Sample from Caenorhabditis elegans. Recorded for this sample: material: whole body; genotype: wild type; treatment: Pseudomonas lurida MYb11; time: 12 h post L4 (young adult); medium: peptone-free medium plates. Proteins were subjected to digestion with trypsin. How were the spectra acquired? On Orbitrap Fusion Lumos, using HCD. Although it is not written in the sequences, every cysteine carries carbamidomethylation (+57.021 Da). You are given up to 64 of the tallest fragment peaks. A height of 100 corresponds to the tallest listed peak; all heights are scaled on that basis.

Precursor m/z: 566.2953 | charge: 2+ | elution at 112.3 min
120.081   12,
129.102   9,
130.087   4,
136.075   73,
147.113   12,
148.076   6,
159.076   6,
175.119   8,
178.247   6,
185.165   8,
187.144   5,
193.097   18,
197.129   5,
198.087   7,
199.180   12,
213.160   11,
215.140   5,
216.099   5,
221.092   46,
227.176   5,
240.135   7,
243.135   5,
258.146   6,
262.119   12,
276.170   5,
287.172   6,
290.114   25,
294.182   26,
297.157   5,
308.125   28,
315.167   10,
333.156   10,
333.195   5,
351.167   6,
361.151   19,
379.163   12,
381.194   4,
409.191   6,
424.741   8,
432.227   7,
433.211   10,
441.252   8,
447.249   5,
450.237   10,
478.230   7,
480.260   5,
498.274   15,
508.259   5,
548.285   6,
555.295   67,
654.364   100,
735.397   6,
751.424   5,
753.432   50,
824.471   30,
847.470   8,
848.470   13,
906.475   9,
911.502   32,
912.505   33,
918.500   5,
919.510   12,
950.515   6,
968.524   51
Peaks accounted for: 120.081 is imm(F), 129.102 is y1-H2O, 130.087 is y1-NH3, 136.075 is imm(Y), 147.113 is y1, 159.076 is int. SA, 193.097 is a2, 198.087 is int. GSA-H2O, 216.099 is int. GSA, 221.092 is b2, 240.135 is int. SAV-H2O, 258.146 is int. SAV, 262.119 is int. GGF, 276.170 is y2-H2O, 290.114 is b3-H2O, 294.182 is y2, 308.125 is b3, 315.167 is int. GSAV, 351.167 is a4, 361.151 is b4-H2O, 379.163 is b4, 409.191 is int. GGFF, 441.252 is y3, 447.249 is y9-H2O^2, 450.237 is a5, 478.230 is b5, 480.260 is y4-H2O, 498.274 is y4, 555.295 is y5, 654.364 is y6, 753.432 is y7, 824.471 is y8, 911.502 is y9, 912.505 is y9 iso1, 950.515 is y10-H2O, 968.524 is y10
Candidate: YGSAVVGGFFK (prob. 0.99)
Mods: none
Elemental formula: C55H78N12O14
Monoisotopic mass: 1130.5760 Da
Explained intensity: 80%
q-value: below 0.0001
From protein: Putative aminopeptidase W07G4.4 (lap-2, Q27245)
Position in protein: 296-306
Protein's organism: Caenorhabditis elegans
Observed mass: 1130.576 Da
Stretches of unproven order: none